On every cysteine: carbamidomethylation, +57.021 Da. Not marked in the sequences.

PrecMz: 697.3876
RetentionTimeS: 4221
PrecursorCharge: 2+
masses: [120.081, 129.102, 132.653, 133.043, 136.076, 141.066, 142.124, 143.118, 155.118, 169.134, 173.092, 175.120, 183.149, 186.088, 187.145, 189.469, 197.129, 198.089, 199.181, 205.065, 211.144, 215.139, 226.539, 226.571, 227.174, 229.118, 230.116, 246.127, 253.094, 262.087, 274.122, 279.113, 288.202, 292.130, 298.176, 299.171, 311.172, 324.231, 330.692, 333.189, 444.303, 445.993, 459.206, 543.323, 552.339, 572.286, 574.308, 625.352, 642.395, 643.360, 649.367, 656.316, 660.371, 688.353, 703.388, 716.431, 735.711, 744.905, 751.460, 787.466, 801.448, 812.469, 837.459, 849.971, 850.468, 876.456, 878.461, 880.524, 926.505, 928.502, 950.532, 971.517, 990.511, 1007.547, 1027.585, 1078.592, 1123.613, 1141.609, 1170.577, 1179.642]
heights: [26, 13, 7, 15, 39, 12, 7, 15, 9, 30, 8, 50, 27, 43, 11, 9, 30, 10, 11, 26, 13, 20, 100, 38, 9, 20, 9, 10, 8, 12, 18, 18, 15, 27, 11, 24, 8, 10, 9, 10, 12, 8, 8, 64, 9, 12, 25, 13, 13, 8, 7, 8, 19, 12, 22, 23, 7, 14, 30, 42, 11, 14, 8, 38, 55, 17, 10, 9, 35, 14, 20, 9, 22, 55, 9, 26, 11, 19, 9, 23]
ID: ITTAGYASLDLIR (confidence 0.99)
Modifications: none; Error: -0.5 ppm; Explained intensity: 30%; Bonds covered: 9 of 12; From protein: Obg-like ATPase 1 (FOMPIDRAFT_1167253, S8F4X4); Observed mass: 1392.761 Da
Fragment matches:
175.12 y1
288.20 y2
716.43 y6
787.47 y7
950.53 y8
1007.55 y9
1078.59 y10
1179.64 y11
215.14 b2
878.46 b9
197.13 b2-H2O
298.18 b3-H2O
187.15 a2
850.47 a9
230.12 int. TAG
292.13 int. AGY
136.08 immonium Y
Likely co-fragmented peptide: ANICIITNPVNSM(ox)VPIASR (3+), giving b2 186.09, b3 299.17, y3 333.19, b4 459.21, y5 543.32, b5 572.29, y6 642.40, y8 876.46, y9 990.51

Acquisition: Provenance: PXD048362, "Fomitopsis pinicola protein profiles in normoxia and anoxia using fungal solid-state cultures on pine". Species: Fomitopsis pinicola. Digestion of the proteins employed trypsin. The instrument used was Orbitrap Exploris 480.